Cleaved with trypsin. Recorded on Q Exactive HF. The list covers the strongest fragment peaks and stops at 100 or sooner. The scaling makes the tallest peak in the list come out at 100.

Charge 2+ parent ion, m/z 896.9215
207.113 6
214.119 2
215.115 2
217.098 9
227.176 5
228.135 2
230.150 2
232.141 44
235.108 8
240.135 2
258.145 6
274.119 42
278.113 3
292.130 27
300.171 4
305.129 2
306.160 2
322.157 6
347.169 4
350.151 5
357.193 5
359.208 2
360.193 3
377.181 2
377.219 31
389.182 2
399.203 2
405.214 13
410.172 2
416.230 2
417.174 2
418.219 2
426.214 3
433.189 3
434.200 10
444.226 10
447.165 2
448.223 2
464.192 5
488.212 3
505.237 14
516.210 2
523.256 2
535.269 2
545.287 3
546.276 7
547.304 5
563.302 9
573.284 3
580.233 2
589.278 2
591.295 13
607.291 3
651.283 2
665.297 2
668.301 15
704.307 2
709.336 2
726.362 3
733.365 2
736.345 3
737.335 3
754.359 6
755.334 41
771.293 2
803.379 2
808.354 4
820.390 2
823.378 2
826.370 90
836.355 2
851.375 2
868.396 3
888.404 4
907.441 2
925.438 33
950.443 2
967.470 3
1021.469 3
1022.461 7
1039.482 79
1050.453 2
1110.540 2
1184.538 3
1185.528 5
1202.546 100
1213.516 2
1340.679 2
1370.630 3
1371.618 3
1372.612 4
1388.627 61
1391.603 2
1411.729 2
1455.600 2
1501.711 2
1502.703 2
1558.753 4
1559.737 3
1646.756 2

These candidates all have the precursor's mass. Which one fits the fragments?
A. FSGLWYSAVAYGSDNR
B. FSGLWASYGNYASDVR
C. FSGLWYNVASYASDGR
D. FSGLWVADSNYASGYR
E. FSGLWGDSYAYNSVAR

FSGLWYNVASYASDGR, option C. b and y ions matched in the spectrum: 11 for A, 9 for B, 20 for C, 9 for D and 9 for E.

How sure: 99%
Marked peaks: 207.113 = a2; 214.119 = int NV; 215.115 = y2-NH3; 217.098 = b2-H2O; 232.141 = y2; 235.108 = b2; 240.135 = int SGL-H2O; 258.145 = int SGL; 274.119 = b3-H2O; 278.113 = int YN; 292.130 = b3; 300.171 = int LW; 322.157 = int WY-CO; 347.169 = y3; 350.151 = int WY; 357.193 = int GLW; 377.181 = int YNV; 377.219 = a4; 405.214 = b4; 417.174 = y4-NH3; 434.200 = y4; 444.226 = int SGLW; 448.223 = int YNVA; 464.192 = int WYN; 488.212 = y5-NH3; 505.237 = y5; 563.302 = a5; 573.284 = b5-H2O; 591.295 = b5; 668.301 = y6; 726.362 = a6; 736.345 = b6-H2O; 754.359 = b6; 755.334 = y7; 808.354 = y8-H2O; 823.378 = y15++; 826.370 = y8; 851.375 = b7-NH3; 868.396 = b7; 888.404 = parent-NH3++; 925.438 = y9; 950.443 = b8-NH3; 967.470 = b8; 1022.461 = y10-NH3; 1039.482 = y10; 1184.538 = y11-H2O; 1185.528 = y11-NH3; 1202.546 = y11; 1388.627 = y12; 1501.711 = y13; 1502.703 = y13 iso1